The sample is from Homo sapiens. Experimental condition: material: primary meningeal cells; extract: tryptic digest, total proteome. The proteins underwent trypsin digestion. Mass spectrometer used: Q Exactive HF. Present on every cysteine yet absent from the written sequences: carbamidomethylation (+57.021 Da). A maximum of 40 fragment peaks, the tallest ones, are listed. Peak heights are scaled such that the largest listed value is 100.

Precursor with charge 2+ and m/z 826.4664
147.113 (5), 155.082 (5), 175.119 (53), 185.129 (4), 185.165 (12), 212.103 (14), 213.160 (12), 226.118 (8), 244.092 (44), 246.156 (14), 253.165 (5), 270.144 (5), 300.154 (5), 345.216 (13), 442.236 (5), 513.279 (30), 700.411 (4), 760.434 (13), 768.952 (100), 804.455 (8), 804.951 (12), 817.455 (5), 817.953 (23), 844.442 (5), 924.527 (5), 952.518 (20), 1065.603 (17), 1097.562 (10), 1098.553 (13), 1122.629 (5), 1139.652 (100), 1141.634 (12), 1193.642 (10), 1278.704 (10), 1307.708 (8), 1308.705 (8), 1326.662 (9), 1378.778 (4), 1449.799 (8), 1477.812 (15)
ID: DQLRPTQLLQNVAR (confidence 99%)
Molecular formula: C70H122N24O22 | Theoretical neutral mass: 1650.9166 Da | Precursor error: +1.0 ppm | Bonds covered: 8 of 13 | Protein: Myoferlin (MYOF, Q9NZM1) | Residues: 1669-1682 | Organism: Homo sapiens | Observed mass: 1650.918 Da
Annotated peaks:
147.113 5 unassigned
155.082 5 unassigned
175.119 53 y1
185.129 4 unassigned
185.165 12 unassigned
212.103 14 unassigned
213.160 12 unassigned
226.118 8 unassigned
244.092 44 b2
246.156 14 y2
253.165 5 unassigned
270.144 5 unassigned
300.154 5 unassigned
345.216 13 unassigned
442.236 5 y4-NH3
513.279 30 b4
700.411 4 y6
760.434 13 y13-NH3(2+)
768.952 100 y13(2+)
804.455 8 unassigned
804.951 12 unassigned
817.455 5 precursor-H2O(2+)
817.953 23 precursor-NH3(2+)
844.442 5 unassigned
924.527 5 y8-NH3
952.518 20 b8
1065.603 17 b9
1097.562 10 unassigned
1098.553 13 unassigned
1122.629 5 y10-NH3
1139.652 100 y10
1141.634 12 unassigned
1193.642 10 unassigned
1278.704 10 unassigned
1307.708 8 b11
1308.705 8 b11 M+1
1326.662 9 unassigned
1378.778 4 unassigned
1449.799 8 unassigned
1477.812 15 b13